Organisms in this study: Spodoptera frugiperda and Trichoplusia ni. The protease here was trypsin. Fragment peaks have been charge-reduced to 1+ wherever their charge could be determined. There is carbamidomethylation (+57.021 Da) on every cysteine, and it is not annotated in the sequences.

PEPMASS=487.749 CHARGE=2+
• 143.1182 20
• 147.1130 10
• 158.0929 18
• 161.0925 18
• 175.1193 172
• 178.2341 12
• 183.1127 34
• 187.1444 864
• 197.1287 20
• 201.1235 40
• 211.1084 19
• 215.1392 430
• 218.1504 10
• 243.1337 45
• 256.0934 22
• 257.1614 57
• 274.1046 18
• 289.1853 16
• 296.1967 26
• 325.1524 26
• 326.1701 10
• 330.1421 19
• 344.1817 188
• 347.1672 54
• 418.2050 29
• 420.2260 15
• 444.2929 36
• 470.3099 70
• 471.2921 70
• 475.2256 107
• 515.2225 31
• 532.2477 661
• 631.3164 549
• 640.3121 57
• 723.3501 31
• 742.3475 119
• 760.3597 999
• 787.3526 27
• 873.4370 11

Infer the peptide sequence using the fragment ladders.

In neutral form, the 2+ precursor at m/z 487.749 has a mass of 973.483 Da.

Series: y; read from: C-terminus; start: water plus a proton (19.018):
y1 175.1193: +156.1015 = R
y3 347.1672: +172.0479 = a gap that fits D + G (order open)
y4 418.2050: +71.0378 = A
y5 475.2256: +57.0206 = G
y6 532.2477: +57.0221 = G
y7 631.3164: +99.0687 = V
y8 760.3597: +129.0433 = E
y9 873.4370: +113.0773 = L/I
End of the y ladder to MH+: 101.05 = T

From the N-terminus, the b series, with one proton (1.007) as its origin:
b2 215.1392: +214.1319 = a gap that fits L/I + T (order open)
b3 344.1817: +129.0425 = E

The steps fix TLEVGGA[172.0479 Da]R, where a mass stands for residues that they leave open. Any L could be I.

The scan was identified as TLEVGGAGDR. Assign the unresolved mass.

172.0479: GD, 172.048 by calculation
Calculated mass 973.483 Da; observed 973.483 Da.

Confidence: confident, 99%
Peak assignments:
* 175.1193 = y1
* 347.1672 = y3
* 418.2050 = y4
* 475.2256 = y5
* 532.2477 = y6
* 631.3164 = y7
* 760.3597 = y8
* 873.4370 = y9
* 215.1392 = b2
* 344.1817 = b3
* 158.0929 = y1-NH3
* 330.1421 = y3-NH3
* 515.2225 = y6-NH3
* 742.3475 = y8-H2O
* 197.1287 = b2-H2O
* 326.1701 = b3-H2O
* 187.1444 = a2
* 243.1337 = int. LE